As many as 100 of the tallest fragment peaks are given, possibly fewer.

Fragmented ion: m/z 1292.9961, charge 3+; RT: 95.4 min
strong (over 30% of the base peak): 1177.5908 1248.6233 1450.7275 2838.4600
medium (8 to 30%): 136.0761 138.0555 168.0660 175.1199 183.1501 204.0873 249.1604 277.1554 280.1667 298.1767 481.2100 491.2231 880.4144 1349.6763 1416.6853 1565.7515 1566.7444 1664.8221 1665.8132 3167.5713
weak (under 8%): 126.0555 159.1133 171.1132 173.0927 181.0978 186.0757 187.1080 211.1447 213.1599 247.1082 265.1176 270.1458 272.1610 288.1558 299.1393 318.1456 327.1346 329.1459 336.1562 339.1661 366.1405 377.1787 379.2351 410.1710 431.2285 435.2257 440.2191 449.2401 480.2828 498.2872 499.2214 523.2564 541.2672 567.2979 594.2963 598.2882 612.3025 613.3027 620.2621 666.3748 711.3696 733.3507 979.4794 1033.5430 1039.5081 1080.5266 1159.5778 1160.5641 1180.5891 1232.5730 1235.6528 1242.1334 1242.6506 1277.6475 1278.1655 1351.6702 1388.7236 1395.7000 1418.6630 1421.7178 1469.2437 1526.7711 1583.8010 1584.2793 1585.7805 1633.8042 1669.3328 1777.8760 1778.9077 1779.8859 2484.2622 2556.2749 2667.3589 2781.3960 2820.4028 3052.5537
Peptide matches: none found
Measured neutral mass: 3875.966 Da

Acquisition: Sample details: organism: Treponema sp. T19; material: cell pellet. Enzyme: trypsin. The mass spectrometer used for acquisition was Q Exactive.